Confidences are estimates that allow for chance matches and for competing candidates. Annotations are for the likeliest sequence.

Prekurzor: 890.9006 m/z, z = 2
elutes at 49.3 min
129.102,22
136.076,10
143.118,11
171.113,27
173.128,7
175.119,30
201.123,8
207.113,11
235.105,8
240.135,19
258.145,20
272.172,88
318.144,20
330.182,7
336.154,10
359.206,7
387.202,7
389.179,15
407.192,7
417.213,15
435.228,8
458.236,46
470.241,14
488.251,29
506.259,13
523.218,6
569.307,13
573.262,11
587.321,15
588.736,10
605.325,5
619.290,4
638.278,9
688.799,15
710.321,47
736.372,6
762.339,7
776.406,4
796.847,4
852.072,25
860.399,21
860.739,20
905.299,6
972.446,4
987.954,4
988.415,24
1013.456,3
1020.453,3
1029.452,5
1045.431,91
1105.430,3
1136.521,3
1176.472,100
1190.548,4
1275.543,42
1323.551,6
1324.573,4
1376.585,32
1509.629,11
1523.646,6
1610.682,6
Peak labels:
y(1): 175.119
y(2): 272.172
y(4): 458.236
y(5): 573.262
y(6): 710.321
y(8): 988.415
y(9): 1045.431
y(9)^2: 523.218
y(10): 1176.472
y(10)^2: 588.736
y(11): 1275.543
y(11)^2: 638.278
y(12): 1376.585
y(12)^2: 688.799
y(13): 1523.646
y(13)^2: 762.339
y(14): 1610.682
b(2): 171.113
b(3): 258.145
b(5): 506.259
b(6): 605.325
b(7): 736.372
b(12): 1323.551
b(14): 1509.629
y(14)-H2O^2: 796.847
b(3)-H2O: 240.135
b(4)-H2O: 387.202
b(5)-H2O: 488.251
b(6)-H2O: 587.321
a(2): 143.118
int. TV-CO: 173.128
int. TV: 201.123
int. SF-CO: 207.113
int. SF: 235.105
int. SFT-H2O: 318.144
int. SFT: 336.154
int. ASFT: 407.192
immonium Y: 136.076
ID: VASFTVMGYDHDGEPR [very high, 99%]
Elemental formula: C77H113N21O26S
Theoretical neutral mass: 1779.7886 Da
Error: -1.1 ppm
Protein match: E3 ubiquitin-protein ligase TRIM71 (Trim71, Q1PSW8)
Position in protein: 489-504
Organism: Mus musculus
Residues the ladder does not order: V1-A2, Y9-D10, G13-E14

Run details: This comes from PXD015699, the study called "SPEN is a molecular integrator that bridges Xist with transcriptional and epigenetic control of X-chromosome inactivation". organism=Mus musculus. Conditions of this sample: material: nuclear extract; extract: GFP-trap immunoprecipitate. Protein cleavage by trypsin. Peptides were fragmented with HCD and the spectra were recorded on Q Exactive HF-X.